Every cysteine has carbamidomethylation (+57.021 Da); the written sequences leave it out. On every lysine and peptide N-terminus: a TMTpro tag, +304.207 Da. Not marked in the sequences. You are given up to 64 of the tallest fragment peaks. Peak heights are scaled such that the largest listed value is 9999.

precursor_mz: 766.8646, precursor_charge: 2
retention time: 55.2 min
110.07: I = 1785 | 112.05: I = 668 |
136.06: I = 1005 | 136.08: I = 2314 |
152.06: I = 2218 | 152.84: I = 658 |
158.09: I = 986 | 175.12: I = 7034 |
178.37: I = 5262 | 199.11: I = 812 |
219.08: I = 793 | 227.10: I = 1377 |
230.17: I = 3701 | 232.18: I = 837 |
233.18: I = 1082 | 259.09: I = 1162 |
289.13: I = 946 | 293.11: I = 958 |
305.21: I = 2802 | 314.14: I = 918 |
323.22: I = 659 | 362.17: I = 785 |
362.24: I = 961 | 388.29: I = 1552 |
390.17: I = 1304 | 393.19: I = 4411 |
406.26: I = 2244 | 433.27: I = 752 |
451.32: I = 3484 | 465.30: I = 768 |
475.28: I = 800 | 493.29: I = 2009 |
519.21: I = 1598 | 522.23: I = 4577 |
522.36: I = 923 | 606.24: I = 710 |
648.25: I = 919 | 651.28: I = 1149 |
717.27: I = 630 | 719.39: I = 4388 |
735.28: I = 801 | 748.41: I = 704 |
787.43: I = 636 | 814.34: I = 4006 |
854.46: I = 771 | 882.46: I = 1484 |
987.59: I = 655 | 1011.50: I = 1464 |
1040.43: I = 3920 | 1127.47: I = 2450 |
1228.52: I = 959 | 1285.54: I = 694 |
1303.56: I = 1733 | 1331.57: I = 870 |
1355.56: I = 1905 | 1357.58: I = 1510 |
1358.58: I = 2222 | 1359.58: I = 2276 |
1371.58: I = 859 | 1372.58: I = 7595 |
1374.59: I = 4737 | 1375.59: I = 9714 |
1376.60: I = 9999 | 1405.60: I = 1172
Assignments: 136.08 -> imm. Y, 158.09 -> y1-NH3, 175.12 -> y1, 289.13 -> y2-NH3, 305.21 -> tag ion, 314.14 -> internal SPE, 390.17 -> internal PEY, 393.19 -> y3, 406.26 -> b1, 465.30 -> a2, 475.28 -> b2-H2O, 493.29 -> b2, 519.21 -> internal PEYE, 522.23 -> y4, 648.25 -> internal PEYEE, 651.28 -> y5, 719.39 -> b4, 735.28 -> internal PEYEES, 814.34 -> y6, 854.46 -> a5, 882.46 -> b5, 1011.50 -> b6, 1040.43 -> y8, 1127.47 -> y9
Interpretation: TSPEYEESMR (firm, 99%)
Mods: only the fixed ones | Chemical formula: C58[13C]7H102N14[15N]2O24S | Monoisotopic mass: 1531.7149 Da | Share of listed intensity explained: 40% | Bonds covered: 7 of 9 | Measured neutral mass: 1531.715 Da | Order taken from the database: P3-E4, S8-M9

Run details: Taxonomy: Mus musculus. Sample details: material: pancreas tissue; extract: phosphopeptide enrichment (Fe-NTA). The digest was prepared with trypsin. Acquisition details: instrument Orbitrap Fusion Lumos, fragmentation HCD.